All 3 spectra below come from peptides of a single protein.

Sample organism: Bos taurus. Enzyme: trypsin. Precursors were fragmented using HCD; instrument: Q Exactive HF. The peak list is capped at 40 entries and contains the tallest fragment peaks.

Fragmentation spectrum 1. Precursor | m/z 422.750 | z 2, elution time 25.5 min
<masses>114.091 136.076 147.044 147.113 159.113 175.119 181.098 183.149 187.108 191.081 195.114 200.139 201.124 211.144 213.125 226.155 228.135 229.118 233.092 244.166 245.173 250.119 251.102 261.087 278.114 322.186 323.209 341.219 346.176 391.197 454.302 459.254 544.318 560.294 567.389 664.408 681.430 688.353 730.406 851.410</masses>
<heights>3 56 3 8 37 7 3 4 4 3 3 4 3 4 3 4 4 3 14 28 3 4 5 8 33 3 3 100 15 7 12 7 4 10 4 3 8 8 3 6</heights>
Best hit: YNILPPK, probability 99%
Annotation: imm(Y) = 136.076, y1 = 147.113, int LP-CO = 183.149, int PP = 195.114, int NI-CO = 200.139, int LP = 211.144, y2-H2O = 226.155, int NI = 228.135, y2 = 244.166, a2 = 250.119, b2-NH3 = 261.087, b2 = 278.114, y3-H2O = 323.209, y3 = 341.219, b3 = 391.197, y4 = 454.302, y5 = 567.389, y6-NH3 = 664.408, y6 = 681.430

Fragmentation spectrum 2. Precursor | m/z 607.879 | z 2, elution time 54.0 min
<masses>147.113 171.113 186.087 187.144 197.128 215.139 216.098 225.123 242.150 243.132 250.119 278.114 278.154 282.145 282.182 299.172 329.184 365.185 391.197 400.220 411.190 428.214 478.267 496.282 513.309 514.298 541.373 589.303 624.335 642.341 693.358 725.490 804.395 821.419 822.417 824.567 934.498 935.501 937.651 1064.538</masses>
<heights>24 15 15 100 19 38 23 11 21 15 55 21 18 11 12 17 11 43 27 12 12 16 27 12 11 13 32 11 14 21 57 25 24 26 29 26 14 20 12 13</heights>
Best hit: NYLVALPALLK, probability 99%
Annotation: y1 = 147.113, a2 = 250.119, b2 = 278.114, int ALP = 282.182, b3 = 391.197, y5 = 541.373, y7 = 725.490, y8 = 824.567, y9 = 937.651

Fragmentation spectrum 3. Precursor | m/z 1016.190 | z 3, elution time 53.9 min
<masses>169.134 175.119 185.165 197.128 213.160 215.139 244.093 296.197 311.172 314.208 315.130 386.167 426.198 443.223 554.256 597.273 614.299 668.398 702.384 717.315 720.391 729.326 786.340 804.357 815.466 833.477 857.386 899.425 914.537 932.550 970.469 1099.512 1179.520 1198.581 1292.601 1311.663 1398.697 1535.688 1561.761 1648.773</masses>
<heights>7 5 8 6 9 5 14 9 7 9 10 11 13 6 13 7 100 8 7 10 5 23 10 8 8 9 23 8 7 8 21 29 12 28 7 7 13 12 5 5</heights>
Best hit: IVTLTSAFVPVNDQYSIVELQDPNNNR, probability 99%
Annotation: int VP-CO = 169.134, y1 = 175.119, a2 = 185.165, int VP = 197.128, b2 = 213.160, int TL = 215.139, int DQ = 244.093, b3-H2O = 296.197, int PVN = 311.172, b3 = 314.208, int PVND = 426.198, int PVNDQ = 554.256, y5-NH3 = 597.273, y5 = 614.299, b7-H2O = 668.398, y6 = 729.326, b8-H2O = 815.466, b8 = 833.477, y7 = 857.386, b9-H2O = 914.537, b9 = 932.550, y8 = 970.469, y9 = 1099.512, y10 = 1198.581, y11 = 1311.663, y12 = 1398.697, y13 = 1561.761

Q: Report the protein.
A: Alpha-2-macroglobulin like 1 (A2ML1, F1MB32).

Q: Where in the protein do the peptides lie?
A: NYLVALPALLK (24-34), IVTLTSAFVPVNDQYSIVELQDPNNNR (143-169), YNILPPK (1320-1326).

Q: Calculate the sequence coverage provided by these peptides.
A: Coverage = 45/1458 residues = 3%.